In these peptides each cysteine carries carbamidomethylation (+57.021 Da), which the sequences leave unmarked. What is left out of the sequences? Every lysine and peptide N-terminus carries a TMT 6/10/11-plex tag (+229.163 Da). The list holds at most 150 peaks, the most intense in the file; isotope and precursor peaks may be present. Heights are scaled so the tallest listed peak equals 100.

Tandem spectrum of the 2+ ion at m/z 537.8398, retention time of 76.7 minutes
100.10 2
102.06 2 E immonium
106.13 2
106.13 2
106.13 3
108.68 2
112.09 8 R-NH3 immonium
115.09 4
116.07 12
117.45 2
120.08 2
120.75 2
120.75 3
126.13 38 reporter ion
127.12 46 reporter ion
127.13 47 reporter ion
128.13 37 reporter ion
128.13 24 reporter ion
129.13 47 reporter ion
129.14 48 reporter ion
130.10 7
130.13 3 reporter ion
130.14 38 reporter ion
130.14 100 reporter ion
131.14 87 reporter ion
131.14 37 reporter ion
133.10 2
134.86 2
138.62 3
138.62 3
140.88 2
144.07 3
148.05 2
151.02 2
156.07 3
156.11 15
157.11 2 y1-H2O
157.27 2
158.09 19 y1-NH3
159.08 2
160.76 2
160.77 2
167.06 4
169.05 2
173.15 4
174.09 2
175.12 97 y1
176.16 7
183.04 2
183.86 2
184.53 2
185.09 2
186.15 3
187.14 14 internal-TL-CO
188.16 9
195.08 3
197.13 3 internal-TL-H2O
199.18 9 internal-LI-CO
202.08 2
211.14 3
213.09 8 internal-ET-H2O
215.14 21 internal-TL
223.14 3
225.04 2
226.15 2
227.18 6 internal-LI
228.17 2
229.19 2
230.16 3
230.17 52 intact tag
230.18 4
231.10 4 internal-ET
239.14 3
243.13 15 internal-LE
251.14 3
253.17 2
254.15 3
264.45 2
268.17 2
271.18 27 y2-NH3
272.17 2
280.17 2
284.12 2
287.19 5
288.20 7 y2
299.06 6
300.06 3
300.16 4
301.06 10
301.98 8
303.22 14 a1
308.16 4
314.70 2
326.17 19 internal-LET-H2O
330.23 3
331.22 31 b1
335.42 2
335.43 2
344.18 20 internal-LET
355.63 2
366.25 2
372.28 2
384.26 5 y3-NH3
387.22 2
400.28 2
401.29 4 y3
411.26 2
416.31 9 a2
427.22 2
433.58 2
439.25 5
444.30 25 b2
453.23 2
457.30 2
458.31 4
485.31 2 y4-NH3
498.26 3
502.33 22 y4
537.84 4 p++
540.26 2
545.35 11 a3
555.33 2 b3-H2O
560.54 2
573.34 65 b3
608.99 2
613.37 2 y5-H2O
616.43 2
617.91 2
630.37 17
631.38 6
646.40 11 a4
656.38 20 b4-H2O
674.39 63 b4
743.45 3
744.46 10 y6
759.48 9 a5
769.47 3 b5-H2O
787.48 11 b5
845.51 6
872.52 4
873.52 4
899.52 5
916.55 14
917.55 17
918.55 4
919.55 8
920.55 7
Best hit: TLETLIR
How sure: toss-up, 50%
Not ruled out: TLETLLR - toss-up, 50%
Mass alone cannot separate the I and L versions.
Measured neutral mass: 1073.665 Da

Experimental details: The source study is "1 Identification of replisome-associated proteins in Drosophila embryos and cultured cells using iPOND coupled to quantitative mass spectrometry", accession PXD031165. The sample material stems from Drosophila melanogaster. The sample: material: whole embryos; time: 3-5 h after egg laying (post-MZT); extract: iPOND streptavidin pull-down of EdU-labelled nascent chromatin; multiplexed conditions: EdU pulse and thymidine chase replicates. The digesting enzyme was trypsin. The fragments were produced by HCD.